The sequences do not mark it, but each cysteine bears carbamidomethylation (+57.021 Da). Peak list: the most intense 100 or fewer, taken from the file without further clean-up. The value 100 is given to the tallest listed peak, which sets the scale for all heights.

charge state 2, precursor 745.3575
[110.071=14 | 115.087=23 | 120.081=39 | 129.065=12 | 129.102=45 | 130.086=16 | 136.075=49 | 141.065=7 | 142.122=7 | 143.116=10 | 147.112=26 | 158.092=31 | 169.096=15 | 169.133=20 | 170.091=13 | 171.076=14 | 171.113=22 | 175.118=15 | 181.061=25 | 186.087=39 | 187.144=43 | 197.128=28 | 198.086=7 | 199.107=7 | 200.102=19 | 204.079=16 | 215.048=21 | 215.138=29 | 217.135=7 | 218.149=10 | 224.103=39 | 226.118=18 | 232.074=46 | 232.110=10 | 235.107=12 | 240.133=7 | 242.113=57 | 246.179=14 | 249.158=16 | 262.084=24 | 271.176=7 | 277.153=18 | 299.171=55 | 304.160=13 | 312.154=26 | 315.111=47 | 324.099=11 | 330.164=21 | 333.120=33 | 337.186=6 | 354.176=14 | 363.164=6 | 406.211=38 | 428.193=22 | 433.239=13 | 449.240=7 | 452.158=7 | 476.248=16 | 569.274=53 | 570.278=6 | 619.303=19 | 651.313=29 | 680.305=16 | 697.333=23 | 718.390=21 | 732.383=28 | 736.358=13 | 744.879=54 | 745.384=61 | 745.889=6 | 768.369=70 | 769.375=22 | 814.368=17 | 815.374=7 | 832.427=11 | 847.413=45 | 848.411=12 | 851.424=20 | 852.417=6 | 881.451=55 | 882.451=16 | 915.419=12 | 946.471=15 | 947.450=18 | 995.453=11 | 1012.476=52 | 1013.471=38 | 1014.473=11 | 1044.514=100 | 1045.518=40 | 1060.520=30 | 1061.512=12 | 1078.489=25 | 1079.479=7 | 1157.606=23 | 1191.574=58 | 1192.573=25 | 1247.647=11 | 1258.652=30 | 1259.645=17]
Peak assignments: 147.112 -> y1, 218.149 -> y2, 433.239 -> y4, 651.313 -> y6, 814.368 -> y7, 915.419 -> y8, 1012.476 -> y9, 215.138 -> b2, 330.164 -> b3, 129.102 -> y1-H2O, 130.086 -> y1-NH3, 995.453 -> y9-NH3, 197.128 -> b2-H2O, 312.154 -> b3-H2O, 187.144 -> a2, 120.081 -> Imm-F, 136.075 -> Imm-Y, 815.374 -> y7 isotope, 1013.471 -> y9 isotope, 1014.473 -> y9 2nd isotope
Hits:
1) ITDFPTYSMTNAK selected as M+1 | 90%
Modifications: none
Chemical formula: C66H101N15O22S
Matched intensity: 22%

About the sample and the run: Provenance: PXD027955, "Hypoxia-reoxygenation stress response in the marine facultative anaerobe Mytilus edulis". Material from Mytilus edulis was analysed. Experimental condition: material: digestive gland mitochondria; extract: phosphoprotein enrichment; treatment: hypoxia-reoxygenation (10 min anoxia, 15 min reoxygenation). Digest: trypsin. Acquisition instrument: Q Exactive.